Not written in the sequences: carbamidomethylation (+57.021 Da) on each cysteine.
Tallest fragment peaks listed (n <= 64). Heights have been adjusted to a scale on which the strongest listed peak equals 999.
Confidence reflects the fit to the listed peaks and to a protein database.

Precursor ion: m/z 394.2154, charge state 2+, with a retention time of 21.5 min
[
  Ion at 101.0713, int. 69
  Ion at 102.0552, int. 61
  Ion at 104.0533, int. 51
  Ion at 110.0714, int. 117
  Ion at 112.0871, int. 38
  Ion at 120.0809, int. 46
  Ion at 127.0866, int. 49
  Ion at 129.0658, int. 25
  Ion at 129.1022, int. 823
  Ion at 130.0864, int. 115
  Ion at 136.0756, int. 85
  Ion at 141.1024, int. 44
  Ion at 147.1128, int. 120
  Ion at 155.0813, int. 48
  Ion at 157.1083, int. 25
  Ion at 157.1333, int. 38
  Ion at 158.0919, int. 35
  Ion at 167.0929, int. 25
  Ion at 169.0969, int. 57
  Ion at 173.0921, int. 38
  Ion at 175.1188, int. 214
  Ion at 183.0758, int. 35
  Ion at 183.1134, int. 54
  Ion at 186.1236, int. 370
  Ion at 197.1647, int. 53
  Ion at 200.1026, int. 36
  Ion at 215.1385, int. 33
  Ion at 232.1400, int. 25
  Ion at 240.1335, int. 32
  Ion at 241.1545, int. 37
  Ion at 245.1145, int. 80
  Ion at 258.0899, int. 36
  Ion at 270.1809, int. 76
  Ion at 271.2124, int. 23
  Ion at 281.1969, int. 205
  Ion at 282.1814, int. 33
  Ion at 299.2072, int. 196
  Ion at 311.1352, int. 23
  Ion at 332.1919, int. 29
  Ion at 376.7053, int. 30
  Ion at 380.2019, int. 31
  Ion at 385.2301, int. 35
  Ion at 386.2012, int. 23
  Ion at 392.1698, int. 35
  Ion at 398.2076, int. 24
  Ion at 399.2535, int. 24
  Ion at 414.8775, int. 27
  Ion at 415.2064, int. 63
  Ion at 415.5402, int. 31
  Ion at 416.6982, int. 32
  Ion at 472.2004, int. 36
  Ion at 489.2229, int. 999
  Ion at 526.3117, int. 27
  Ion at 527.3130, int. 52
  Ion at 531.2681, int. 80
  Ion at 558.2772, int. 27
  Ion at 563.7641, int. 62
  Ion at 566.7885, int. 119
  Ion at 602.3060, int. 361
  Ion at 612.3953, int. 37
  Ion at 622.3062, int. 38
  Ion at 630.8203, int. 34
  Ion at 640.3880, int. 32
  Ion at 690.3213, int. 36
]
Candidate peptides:
1. GKLPCGR - confident, 98%
PTMs: only the fixed ones | Molecular formula: C32H58N12O9S | Share of listed intensity explained: 48% | Backbone bonds with an ion: 5 of 6 | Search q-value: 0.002 | Protein: Cell surface glycoprotein MUC18 (Mcam, Q8R2Y2) | Taxon: Mus musculus | Stretches of unproven order: G1-K2
Fragment ions:
112.0871  imm(R-NH3)
157.1083  y1-H2O
158.0919  y1-NH3
169.0969  b2-NH3
175.1188  y1
186.1236  b2
232.1400  y2
245.1145  y4^2
258.0899  int(PC)
271.2124  a3
281.1969  b3-H2O
282.1814  b3-NH3
299.2072  b3
392.1698  y3
472.2004  y4-NH3
489.2229  y4
602.3060  y5

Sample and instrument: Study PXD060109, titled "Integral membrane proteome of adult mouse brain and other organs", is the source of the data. This one is from Mus musculus. Recorded for this sample: genotype: wild type; material: bladder; extract: integral membrane fraction (carbonate-extracted); time: adult. Protease: trypsin.